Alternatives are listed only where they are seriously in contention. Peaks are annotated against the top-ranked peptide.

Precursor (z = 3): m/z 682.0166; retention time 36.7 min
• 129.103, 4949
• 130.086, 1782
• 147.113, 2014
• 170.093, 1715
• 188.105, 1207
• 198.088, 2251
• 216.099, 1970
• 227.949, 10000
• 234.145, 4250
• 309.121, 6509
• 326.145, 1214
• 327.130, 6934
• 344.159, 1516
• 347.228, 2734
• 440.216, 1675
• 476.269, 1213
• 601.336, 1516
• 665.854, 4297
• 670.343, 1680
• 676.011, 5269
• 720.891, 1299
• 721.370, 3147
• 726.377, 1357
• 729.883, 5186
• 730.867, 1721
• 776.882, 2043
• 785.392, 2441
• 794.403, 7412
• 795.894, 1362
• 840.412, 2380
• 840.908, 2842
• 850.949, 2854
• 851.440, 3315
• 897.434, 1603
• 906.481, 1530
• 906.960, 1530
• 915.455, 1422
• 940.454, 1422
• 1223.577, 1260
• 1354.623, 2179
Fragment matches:
y1-18 129.103
y1-17 130.086
y1 147.113
a2 188.105
b2-18 198.088
b2 216.099
y2 234.145
b3-18 326.145
b3-17 327.130
b3 344.159
y3 347.228
b4-17 440.216
y4 476.269
y10(2+) 601.336
y11(2+) 665.854
parent-18(3+) 676.011
y12-17(2+) 721.370
y12(2+) 729.883
y13-18(2+) 785.392
y13(2+) 794.403
b14-18(2+) 840.412
b14-17(2+) 840.908
y14(2+) 850.949
b15-17(2+) 897.434
b16-18(2+) 940.454
Putative IDs:
* QSQLEQEEQQRLAELSK | very high
Calculated mass: 2043.0233 Da | Explained intensity: 66% | Bonds covered: 10 of 16 | Residues whose order the peaks leave open: Q1-S2, E8-A13

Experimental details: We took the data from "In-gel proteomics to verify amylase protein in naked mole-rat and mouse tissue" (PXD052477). The study covers Mus musculus and Heterocephalus glaber. The study asks how naked mole-rat hearts handle glycogen under anoxia and whether amylase protein is present in naked mole-rat and mouse organs. Heart, liver and brain homogenates from both species were separated by SDS-PAGE, and bands in the expected amylase size ranges were excised and analysed by proteomics to verify amylase. Sample conditions: extract: in-gel tryptic digest. Protease used: trypsin. The measurements used Orbitrap Exploris 480 as the mass spectrometer and HCD for fragmentation.